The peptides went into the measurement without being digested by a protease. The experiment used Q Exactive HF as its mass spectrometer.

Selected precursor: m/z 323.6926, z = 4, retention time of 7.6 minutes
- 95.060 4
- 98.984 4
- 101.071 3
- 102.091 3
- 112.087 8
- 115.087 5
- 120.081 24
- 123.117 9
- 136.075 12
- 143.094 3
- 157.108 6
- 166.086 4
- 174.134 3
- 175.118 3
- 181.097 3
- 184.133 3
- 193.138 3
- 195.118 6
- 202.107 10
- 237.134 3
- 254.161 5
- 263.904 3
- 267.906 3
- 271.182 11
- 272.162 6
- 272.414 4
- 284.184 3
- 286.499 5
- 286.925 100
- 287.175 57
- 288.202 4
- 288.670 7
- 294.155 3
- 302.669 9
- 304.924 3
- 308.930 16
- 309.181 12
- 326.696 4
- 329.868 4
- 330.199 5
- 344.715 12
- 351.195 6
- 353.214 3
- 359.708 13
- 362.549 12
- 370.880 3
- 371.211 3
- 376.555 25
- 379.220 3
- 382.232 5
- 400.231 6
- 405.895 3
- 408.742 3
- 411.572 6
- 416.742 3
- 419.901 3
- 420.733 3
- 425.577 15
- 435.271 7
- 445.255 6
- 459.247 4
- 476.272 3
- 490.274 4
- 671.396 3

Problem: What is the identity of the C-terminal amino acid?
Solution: F (phenylalanine).

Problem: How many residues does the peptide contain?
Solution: 9 residues in total.

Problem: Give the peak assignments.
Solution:
m/z 166.086: y1
m/z 435.271: y3
m/z 344.715: y5++
m/z 408.742: y6++
m/z 490.274: y7++
m/z 379.220: y8+++
m/z 157.108: b2++
m/z 476.272: b3
m/z 302.669: b4++
m/z 351.195: b5++
m/z 286.499: b6+++
m/z 671.396: y5-NH3
m/z 400.231: y6-NH3++
m/z 459.247: b3-NH3
m/z 294.155: b4-NH3++
m/z 420.733: b6-NH3++
m/z 101.071: immonium Q
m/z 112.087: immonium R-NH3
m/z 120.081: immonium F
m/z 136.075: immonium Y

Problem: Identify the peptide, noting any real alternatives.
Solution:
* RRYQPRLRF	99%

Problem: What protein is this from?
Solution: Chondroitin sulfate glucuronyltransferase (CHPF2, Q9P2E5), residues 416 to 424.

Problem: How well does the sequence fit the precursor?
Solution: Expected m/z 323.6928; deviation -0.7 ppm.